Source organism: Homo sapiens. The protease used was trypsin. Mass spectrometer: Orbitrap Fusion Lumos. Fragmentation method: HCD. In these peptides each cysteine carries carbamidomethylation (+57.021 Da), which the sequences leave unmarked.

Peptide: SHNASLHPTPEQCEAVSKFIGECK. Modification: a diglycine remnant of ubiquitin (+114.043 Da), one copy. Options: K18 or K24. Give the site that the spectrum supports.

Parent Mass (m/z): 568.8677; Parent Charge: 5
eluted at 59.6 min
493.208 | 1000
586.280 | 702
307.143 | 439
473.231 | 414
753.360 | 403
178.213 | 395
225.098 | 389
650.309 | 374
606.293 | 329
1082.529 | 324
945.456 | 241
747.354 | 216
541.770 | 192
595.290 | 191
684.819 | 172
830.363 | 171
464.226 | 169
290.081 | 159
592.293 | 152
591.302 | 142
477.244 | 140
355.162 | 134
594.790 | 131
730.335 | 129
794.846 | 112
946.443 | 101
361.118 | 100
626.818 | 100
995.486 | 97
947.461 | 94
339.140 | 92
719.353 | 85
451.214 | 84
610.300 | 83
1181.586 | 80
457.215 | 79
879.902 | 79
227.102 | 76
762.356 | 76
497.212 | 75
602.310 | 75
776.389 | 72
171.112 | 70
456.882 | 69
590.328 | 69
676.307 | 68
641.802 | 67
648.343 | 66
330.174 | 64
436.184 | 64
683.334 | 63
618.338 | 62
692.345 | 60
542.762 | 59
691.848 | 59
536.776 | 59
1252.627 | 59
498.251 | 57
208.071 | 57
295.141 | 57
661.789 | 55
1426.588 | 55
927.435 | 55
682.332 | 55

Evidence: y2 at 307.143, y4 at 493.208 and y6 at 753.360. Fits K18. Does not fit K24. The modification is placed on K18, which gives SHNASLHPTPEQCEAVSK[GG]FIGECK.

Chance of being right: 99%
Peak labels:
y2	307.143
y3	436.184
y4	493.208
y5	606.293
y6	753.360
y7	995.486
y7 2+	498.251
y8	1082.529
y8 2+	541.770
y9	1181.586
y9 2+	591.302
y10	1252.627
y10 2+	626.818
b2	225.098
b3	339.140
b5	497.212
b6	610.300
b7	747.354
b9	945.456
b9 2+	473.231
b11 2+	586.280
b12 2+	650.309
b14 2+	794.846
b15 2+	830.363
b16 2+	879.902
y5-NH3 2+	295.141
y11-H2O 2+	682.332
y12-H2O 2+	762.356
b9-H2O	927.435
b9-H2O 2+	464.226
b12-NH3 2+	641.802
internal AV	171.112
internal PE	227.102
internal CE	290.081
internal PEQ	355.162
internal CEA	361.118
internal SK[GG]F	477.244
internal SK[GG]FI	590.328